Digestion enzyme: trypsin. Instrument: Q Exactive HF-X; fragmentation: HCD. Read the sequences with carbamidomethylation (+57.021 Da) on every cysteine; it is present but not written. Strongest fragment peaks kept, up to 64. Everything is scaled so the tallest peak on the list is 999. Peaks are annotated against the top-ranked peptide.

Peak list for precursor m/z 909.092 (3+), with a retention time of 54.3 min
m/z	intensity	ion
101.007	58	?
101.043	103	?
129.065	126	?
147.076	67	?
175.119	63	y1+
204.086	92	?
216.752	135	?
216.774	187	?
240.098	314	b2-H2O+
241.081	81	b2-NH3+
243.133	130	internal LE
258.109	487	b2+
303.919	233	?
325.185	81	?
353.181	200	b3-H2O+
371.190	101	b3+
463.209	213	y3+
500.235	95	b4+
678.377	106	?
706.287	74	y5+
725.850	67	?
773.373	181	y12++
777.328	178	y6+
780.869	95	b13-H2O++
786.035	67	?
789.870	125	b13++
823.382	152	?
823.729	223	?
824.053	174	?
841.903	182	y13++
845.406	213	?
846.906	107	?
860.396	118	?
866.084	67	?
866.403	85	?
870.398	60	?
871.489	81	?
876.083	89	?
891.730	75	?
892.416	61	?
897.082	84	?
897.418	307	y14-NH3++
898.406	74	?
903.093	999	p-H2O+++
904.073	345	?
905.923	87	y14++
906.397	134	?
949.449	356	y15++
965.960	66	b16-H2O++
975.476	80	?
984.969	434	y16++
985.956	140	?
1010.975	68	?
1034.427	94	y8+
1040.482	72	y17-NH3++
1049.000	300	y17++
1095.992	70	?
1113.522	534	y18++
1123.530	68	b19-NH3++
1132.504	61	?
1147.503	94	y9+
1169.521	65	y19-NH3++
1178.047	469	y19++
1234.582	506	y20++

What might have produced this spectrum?
EQLEEQASQHRLELQEAQDQCR
Conf.: very high

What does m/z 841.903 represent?
The signal at m/z 841.903 corresponds to y13++, namely the last 13 residues (HRLELQEAQDQCR), charge 2+.

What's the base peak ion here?
m/z 903.093 = p-H2O+++; the whole peptide after loss of water.